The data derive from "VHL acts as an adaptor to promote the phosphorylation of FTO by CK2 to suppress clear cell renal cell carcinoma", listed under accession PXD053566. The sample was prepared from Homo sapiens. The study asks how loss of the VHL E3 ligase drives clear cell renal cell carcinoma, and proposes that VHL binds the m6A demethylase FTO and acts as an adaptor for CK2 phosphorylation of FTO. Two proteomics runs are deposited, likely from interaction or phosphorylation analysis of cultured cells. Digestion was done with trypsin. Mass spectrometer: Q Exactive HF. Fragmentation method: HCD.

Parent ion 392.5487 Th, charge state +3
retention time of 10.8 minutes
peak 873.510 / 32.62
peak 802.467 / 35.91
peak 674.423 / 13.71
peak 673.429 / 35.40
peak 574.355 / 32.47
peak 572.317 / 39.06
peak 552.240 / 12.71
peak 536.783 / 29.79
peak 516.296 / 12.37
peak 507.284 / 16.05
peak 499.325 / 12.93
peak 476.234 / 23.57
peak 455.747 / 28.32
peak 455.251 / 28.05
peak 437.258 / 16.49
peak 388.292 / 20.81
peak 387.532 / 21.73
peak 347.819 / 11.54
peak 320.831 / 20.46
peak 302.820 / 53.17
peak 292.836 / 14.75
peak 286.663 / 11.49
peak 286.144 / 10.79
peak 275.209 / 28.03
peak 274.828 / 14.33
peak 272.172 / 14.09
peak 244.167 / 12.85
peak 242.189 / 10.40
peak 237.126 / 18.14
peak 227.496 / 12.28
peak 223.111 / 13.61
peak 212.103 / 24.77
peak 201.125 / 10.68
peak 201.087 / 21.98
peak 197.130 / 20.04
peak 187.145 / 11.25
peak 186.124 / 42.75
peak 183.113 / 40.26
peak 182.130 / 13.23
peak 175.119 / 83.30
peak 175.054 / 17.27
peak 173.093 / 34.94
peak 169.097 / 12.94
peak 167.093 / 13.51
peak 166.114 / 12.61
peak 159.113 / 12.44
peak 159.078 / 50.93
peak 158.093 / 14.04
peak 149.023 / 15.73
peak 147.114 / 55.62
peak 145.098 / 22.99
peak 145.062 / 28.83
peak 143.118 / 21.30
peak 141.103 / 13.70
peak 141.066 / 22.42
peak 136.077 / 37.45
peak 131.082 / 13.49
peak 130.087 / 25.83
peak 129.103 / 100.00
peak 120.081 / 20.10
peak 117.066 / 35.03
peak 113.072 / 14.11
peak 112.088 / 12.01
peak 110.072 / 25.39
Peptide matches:
  GSGTAEVE[Carbamidomethyl]LKK: 90%
Modifications: carbamidomethylation on E8; Elemental formula: C49H86N14O19; Theoretical neutral mass: 1174.6194 Da; Mass error: +4.2 ppm; Matched intensity: 31%; Bonds covered: 8 of 10; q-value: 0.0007; Protein match: Pyruvate kinase PKM (PKM, P14618); Residues: 126-136; Protein's organism: Homo sapiens; Neutral mass: 1174.624 Da; Stretches of unproven order: G1-S2, G3-T4
Marked peaks: y1-H2O (129.103), y1 (147.114), y6 (802.467), y5 (673.429), a2 (117.066), y7 (873.510), y4 (574.355), b2 (145.062), y2 (275.209), y1-NH3 (130.087), y3 (388.292), y7²⁺ (437.258), y9-H2O²⁺ (507.284), y9²⁺ (516.296)